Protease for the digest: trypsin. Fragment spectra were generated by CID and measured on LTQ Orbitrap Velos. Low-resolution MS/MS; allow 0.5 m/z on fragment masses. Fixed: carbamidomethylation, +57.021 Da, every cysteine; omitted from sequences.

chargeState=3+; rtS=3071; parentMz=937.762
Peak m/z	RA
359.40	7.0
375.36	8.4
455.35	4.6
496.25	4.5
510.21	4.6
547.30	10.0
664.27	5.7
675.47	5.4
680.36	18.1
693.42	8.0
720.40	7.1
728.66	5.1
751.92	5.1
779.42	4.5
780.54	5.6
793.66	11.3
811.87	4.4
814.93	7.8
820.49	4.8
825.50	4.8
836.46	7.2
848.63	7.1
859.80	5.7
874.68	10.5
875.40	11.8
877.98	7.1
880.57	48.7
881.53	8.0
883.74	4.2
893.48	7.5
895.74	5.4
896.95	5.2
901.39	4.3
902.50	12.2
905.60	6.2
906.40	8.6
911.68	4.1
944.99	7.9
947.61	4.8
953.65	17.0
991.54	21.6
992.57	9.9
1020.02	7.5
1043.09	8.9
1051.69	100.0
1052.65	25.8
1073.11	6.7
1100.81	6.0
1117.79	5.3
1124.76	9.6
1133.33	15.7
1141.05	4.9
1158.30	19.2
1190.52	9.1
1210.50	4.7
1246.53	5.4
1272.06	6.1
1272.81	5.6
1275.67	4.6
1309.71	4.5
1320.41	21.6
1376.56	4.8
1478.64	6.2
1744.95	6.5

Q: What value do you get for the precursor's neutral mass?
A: 2810.264 Da. Working: subtract the proton mass 1.00728 from the m/z, then multiply by 3.

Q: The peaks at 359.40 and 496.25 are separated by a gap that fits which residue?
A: The distance between the peaks is 136.85, which fits the residue mass of histidine (H), 137.06.

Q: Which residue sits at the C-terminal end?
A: Residue: aspartate (D).

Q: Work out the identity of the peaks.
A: 359.40: y3 | 496.25: y4 | 680.36: y6 | 779.42: y7 | 991.54: y9 | 1309.71: y12 | 848.63: y15++ | 953.65: y17++ | 1051.69: y19++ | 1133.33: y20++ | 1190.52: y21++ | 1320.41: y23++ | 880.57: y23+++ | 547.30: b5 | 906.40: b8 | 1272.81: b11 | 751.92: b13++ | 780.54: b14++ | 1158.30: b21++ | 1275.67: b23++ | 874.68: y23-H2O+++ | 693.42: b6-NH3 | 992.57: y9 13C

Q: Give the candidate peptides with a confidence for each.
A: ATPYNYPVPLRDDGNM(ox)PDVPSHPQD
How sure: 0.98

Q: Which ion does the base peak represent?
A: Ion: y19++. m/z: 1051.69. Corresponds to the last 19 residues (PVPLRDDGNMPDVPSHPQD), charge 2+.

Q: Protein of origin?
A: NADH dehydrogenase [ubiquinone] 1 alpha subcomplex subunit 3 (NDUFA3, A0A8D0Q6N1), residues 133 to 157.